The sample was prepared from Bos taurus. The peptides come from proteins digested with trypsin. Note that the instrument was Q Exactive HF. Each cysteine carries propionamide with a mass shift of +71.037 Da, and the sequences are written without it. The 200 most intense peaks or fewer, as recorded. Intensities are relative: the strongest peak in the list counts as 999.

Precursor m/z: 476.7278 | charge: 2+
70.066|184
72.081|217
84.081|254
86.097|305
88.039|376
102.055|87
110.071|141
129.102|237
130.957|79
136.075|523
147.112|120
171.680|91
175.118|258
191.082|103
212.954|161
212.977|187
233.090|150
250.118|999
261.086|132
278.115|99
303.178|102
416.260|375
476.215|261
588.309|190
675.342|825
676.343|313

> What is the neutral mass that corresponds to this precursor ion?
951.441 Da [(m/z − 1.00728) × 2].

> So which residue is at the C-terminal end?
Arginine, i.e. R.

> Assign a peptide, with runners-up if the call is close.
#1 NYSGDLGAR | 0.99

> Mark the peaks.
250.118 a2 | 675.342 y7 | 136.075 imm Y | 88.039 imm D | 416.260 y4 | 676.343 y7 iso1 | 86.097 imm L/I | 175.118 y1 | 588.309 y6 | 261.086 b2-NH3 | 303.178 y3 | 278.115 b2

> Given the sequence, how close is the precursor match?
Since the calculated m/z is 476.7278, the error works out to 0.0 ppm.